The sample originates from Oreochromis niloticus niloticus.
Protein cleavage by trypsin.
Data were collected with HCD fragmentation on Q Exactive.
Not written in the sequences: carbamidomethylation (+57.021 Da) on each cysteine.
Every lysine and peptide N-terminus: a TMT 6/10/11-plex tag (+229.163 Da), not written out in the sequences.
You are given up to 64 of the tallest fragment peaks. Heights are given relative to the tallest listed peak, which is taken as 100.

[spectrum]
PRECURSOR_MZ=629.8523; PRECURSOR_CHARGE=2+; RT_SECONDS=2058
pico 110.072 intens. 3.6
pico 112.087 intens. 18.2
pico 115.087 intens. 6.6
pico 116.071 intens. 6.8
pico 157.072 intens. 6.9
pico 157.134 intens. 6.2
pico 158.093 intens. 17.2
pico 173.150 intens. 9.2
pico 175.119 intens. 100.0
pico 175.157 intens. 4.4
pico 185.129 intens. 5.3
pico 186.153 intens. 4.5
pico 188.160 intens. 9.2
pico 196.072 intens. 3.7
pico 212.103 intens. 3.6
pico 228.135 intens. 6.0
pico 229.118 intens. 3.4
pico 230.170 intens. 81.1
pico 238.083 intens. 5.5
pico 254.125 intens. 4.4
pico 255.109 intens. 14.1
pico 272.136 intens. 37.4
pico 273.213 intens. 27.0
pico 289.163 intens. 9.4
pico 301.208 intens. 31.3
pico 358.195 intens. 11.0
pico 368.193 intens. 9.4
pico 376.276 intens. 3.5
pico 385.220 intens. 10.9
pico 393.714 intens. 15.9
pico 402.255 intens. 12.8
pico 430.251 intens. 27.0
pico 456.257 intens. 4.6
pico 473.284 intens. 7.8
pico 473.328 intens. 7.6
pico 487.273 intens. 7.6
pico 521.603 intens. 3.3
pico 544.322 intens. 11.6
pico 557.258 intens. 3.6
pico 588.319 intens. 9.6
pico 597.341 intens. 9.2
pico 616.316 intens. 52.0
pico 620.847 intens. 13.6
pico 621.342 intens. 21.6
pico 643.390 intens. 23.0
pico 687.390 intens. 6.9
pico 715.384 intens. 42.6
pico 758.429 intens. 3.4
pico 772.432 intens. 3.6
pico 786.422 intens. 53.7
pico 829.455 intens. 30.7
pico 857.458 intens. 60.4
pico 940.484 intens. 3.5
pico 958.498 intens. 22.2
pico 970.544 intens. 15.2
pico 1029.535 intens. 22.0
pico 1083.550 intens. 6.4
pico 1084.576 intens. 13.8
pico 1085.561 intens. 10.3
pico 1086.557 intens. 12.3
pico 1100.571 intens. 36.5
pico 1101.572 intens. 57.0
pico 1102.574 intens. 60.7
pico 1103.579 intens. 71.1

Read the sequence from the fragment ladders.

Given a precursor m/z of 629.8523 and a charge of 2+, the neutral mass equals 1257.690 Da.

y series, read from the C-terminus, starting from water plus a proton (19.018):
y1 175.119: +156.101 = R
y2 289.163: +114.044 = N
y4 473.284: +184.121 = a mass that would fit A + L/I
y5 544.322: +71.038 = A
y6 643.390: +99.068 = V
y7 772.432: +129.042 = E
y8 829.455: +57.023 = G
y9 958.498: +129.043 = E
Subtracting the last y ion from MH+: 300.20 = A with the terminal +229.16

From the N-terminus, the b series, with one proton (1.007) as its origin:
b1 301.208: +300.201 = A with the terminal +229.16
b2 430.251: +129.043 = E
b3 487.273: +57.022 = G
b4 616.316: +129.043 = E
b5 715.384: +99.068 = V
b6 786.422: +71.038 = A
b7 857.458: +71.036 = A
b8 970.544: +113.086 = L/I
Delta mass, final b ion to full peptide (MH+ minus water): 270.14 = a mass that would fit N + R

It matches AEGEVAALNR, which is 1257.688 Da by calculation. The mass differences alone cannot distinguish L from I.

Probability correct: 99%
Labelled peaks:
- 112.087: imm R-17
- 157.134: internal AL-28
- 158.093: y1-17
- 175.119: y1
- 185.129: internal AL
- 228.135: internal LN
- 229.118: internal EV
- 230.170: tag ion
- 272.136: y2-17
- 273.213: a1
- 289.163: y2
- 301.208: b1
- 385.220: y3-17
- 402.255: a2
- 430.251: b2
- 456.257: y4-17
- 473.284: y4
- 487.273: b3
- 544.322: y5
- 588.319: a4
- 616.316: b4
- 620.847: precursor-18^2
- 621.342: precursor-17^2
- 643.390: y6
- 687.390: a5
- 715.384: b5
- 758.429: a6
- 772.432: y7
- 786.422: b6
- 829.455: y8
- 857.458: b7
- 940.484: y9-18
- 958.498: y9
- 970.544: b8